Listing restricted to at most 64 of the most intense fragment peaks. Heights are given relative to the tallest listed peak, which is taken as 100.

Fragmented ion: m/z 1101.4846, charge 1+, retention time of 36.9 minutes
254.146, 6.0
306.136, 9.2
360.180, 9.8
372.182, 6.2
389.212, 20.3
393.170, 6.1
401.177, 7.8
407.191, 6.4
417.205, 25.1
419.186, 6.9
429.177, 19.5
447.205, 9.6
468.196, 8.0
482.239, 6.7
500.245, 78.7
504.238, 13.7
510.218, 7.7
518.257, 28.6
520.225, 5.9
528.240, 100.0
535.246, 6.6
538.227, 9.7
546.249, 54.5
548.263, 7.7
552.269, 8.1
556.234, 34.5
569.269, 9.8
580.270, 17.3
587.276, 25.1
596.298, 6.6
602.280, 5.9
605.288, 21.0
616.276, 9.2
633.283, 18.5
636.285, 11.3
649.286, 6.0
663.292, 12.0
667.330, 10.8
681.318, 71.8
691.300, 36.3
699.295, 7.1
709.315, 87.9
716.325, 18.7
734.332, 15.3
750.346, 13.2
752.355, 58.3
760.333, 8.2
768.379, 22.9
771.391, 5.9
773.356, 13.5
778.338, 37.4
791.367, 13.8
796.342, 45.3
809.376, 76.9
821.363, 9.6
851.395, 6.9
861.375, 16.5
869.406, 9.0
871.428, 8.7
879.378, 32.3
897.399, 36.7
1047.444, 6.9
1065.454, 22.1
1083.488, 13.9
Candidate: EYGPVYSTW
ID confidence: very high, 99%
Modified residues: none; Formula: C53H68N10O16; Monoisotopic mass: 1100.4815 Da; Protein match: Sorting nexin-30 (SNX30, Q5VWJ9); Position in protein: 279-287; Organism: Homo sapiens; Neutral mass: 1100.477 Da; Stretches of unproven order: E1-Y2, P4-V5
Peak identities:
m/z 528.240: b_5-H2O
m/z 709.315: b_6
m/z 809.376: y_7
m/z 681.318: a_6
m/z 752.355: y_6
m/z 546.249: b_5
m/z 796.342: b_7
m/z 778.338: b_7-H2O
m/z 897.399: b_8
m/z 691.300: b_6-H2O
m/z 556.234: y_4
m/z 879.378: b_8-H2O
m/z 518.257: a_5
m/z 417.205: internal YGPV
m/z 429.177: b_4-H2O
m/z 734.332: y_6-H2O
m/z 1083.488: parent-H2O
m/z 791.367: y_7-H2O
m/z 538.227: y_4-H2O
m/z 306.136: y_2
m/z 869.406: a_8
m/z 548.263: internal PVYST
m/z 393.170: y_3
m/z 254.146: internal GPV

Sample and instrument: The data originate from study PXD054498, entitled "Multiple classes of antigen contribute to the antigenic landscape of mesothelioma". Derived from Homo sapiens. Enzyme field: none; sample not digested. Acquisition instrument: Bruker Daltonics timsTOF series.